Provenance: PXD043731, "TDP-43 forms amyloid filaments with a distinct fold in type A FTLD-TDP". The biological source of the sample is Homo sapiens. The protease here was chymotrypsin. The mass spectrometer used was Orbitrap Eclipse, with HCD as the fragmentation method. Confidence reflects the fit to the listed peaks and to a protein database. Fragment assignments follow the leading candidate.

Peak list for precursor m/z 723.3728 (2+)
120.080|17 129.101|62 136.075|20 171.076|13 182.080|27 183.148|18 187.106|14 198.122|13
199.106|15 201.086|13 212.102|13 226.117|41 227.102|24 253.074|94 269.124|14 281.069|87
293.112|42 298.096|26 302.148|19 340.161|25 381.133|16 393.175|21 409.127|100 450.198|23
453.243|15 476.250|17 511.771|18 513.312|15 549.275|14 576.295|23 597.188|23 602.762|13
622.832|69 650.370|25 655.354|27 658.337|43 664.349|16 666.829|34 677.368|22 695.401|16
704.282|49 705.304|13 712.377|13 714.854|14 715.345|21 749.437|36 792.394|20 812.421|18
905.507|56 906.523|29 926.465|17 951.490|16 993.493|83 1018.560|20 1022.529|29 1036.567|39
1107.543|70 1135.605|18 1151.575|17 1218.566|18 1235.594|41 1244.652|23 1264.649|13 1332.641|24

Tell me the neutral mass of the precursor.
Neutral mass = 2 × (m/z − 1.00728) = 1444.731 Da.

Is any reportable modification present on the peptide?
None.

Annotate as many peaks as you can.
y1 +Y 182.080; y9 993.493; y10 +N 1107.543; y11 +Q 1235.594; y12 +P 1332.641; y12++ 666.829; b4 453.243; b9 951.490; b9++ 476.250; b11 +LA 1135.605; b12 +E 1264.649; y2-H2O 293.112; y11-NH3 1218.566; a2 183.148; precursor-NH3++ 714.854; internal-PQN 340.161; internal-PQNPAR 664.349; imm Y 136.075

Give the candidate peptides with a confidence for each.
{"IPQNPARSSLAEY": "95%"}